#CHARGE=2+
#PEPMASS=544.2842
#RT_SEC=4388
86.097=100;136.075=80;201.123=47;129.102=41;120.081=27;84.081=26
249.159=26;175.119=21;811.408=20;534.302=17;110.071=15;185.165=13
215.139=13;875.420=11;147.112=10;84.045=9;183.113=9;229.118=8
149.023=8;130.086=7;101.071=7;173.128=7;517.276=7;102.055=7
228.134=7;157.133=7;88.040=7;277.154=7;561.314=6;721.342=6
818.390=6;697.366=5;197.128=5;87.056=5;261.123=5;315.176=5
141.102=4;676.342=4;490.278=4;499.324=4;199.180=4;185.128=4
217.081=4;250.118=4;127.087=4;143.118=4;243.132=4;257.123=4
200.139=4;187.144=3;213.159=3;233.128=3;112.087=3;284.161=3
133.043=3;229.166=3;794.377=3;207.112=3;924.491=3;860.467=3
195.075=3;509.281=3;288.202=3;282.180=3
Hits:
1) YLNYPYVR	0.99
Modifications: none; Chemical formula: C53H74N12O13; Monoisotopic mass: 1086.5498 Da; Mass error: +3.7 ppm; Backbone bonds with an ion: 5 of 7; Protein's organism: Schistosoma mansoni; Observed mass: 1086.554 Da; Residues the ladder does not order: P5-V7
Annotation:
175.119,y1
534.302,y4
697.366,y5
811.408,y6
924.491,y7
277.154,b2
517.276,y4-17
794.377,y6-17
249.159,a2
200.139,internal-LN-28
228.134,internal-LN
233.128,internal-YP-28
261.123,internal-YP
86.097,imm L/I
87.056,imm N
112.087,imm R-17
136.075,imm Y

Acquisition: Sample source (organism): Schistosoma mansoni. Recorded for this sample: material: male posterior third (back end); time: adult, 45 days after mouse infection; sex: male. For digestion, trypsin was used.